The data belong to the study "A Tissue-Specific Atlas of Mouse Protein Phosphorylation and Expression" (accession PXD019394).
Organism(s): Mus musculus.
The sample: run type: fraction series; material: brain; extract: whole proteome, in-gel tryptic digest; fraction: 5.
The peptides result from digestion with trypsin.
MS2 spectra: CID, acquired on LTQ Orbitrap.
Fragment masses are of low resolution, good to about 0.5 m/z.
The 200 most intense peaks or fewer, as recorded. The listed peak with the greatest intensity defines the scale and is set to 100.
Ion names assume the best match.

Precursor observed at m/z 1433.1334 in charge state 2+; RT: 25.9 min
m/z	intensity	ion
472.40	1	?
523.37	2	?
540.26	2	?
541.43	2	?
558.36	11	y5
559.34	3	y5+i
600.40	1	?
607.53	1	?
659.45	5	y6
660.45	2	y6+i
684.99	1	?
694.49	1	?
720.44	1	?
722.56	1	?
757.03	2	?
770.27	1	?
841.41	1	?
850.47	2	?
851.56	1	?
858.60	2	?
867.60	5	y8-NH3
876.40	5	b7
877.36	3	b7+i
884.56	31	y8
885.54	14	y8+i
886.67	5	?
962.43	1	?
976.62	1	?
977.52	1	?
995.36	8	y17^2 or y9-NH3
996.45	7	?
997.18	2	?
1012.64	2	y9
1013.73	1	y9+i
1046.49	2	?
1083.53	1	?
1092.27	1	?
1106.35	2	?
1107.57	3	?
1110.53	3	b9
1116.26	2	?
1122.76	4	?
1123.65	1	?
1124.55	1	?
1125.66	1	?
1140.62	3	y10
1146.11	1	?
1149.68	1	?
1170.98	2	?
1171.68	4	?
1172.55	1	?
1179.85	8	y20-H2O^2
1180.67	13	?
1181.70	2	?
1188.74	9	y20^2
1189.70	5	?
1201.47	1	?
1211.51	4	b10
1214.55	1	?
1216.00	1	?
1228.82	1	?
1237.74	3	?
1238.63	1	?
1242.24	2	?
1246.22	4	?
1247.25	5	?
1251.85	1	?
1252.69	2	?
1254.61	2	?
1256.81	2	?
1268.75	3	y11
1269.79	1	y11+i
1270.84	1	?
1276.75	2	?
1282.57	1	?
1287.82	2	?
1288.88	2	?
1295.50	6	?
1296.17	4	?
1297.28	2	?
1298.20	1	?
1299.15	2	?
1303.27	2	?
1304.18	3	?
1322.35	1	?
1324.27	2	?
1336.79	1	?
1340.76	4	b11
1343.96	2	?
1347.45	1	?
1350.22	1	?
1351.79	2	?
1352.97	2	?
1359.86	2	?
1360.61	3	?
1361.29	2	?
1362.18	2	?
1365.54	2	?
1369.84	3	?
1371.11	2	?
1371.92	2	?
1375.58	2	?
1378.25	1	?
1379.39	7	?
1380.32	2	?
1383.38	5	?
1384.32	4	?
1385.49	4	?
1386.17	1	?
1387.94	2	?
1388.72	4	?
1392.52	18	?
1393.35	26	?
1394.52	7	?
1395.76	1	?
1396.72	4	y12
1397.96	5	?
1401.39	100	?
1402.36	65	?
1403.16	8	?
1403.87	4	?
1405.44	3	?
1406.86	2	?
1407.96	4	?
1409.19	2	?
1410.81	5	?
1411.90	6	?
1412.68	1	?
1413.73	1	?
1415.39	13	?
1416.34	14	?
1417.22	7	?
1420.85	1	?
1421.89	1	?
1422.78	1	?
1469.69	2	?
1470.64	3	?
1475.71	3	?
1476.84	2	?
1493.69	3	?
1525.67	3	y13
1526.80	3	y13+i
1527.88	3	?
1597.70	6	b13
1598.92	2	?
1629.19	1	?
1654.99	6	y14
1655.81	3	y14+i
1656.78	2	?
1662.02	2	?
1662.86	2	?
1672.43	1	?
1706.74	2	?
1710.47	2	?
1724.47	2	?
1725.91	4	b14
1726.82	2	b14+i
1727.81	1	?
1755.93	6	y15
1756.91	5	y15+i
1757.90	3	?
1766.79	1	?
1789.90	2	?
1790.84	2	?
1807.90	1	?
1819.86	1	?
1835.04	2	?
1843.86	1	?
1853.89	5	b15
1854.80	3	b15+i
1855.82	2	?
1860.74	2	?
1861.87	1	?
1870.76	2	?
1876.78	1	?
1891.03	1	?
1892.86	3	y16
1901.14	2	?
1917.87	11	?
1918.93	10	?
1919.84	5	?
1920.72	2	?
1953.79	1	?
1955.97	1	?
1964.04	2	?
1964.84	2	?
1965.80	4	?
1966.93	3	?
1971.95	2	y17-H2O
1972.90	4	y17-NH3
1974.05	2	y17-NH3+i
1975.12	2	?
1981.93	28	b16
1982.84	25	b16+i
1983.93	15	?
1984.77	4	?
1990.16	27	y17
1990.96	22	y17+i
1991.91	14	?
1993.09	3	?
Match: M(+15.99)QVDQEEPHTEEQQQQPQTPAENK
P(correct): 99%
PTMs: oxidation on M1
Monoisotopic mass: 2864.2519 Da
Precursor error: +0.1 ppm
From protein: Heat shock 70 kDa protein 4 (Hspa4, Q61316)
Location: 522-545
Organism: Mus musculus
Precursor neutral mass: 2864.252 Da
Residues the ladder does not order: M1-D4, Q5-E7, P17-Q18, P20-K24